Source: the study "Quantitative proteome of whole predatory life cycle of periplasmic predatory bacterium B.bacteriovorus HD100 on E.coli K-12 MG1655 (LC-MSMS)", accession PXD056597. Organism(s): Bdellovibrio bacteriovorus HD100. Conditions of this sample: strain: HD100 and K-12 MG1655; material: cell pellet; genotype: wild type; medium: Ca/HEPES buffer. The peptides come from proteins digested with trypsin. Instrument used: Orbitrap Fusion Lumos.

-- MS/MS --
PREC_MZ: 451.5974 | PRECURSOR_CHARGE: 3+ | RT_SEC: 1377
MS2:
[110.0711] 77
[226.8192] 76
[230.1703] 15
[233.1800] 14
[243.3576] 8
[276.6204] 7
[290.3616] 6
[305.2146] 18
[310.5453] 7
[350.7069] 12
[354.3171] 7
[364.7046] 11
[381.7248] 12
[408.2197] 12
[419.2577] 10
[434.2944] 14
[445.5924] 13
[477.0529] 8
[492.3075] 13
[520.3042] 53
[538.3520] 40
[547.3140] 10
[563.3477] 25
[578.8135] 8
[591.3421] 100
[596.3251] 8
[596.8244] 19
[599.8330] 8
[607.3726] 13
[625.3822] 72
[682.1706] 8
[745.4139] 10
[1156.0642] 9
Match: [+304.2071]-GGTAHSSK[+304.2071]
Confidence: confident
PTMs: a TMTpro tag on the N-terminus and a TMTpro tag on K8
Elemental formula: C45[13C]14H99N13[15N]4O18
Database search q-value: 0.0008
Explained peaks: 591.34 (b4+); 110.07 (imm. H); 625.38 (y3+); 520.30 (b3+); 538.35 (y2+); 563.35 (a4+); 305.21 (intact tag); 434.29 (y1-NH3+); 607.37 (y3-H2O+); 445.59 (p-H2O+++); 492.31 (a3+); 408.22 (b6++); 381.72 (y4++); 364.70 (b5++); 745.41 (y4-NH3+); 419.26 (b2+)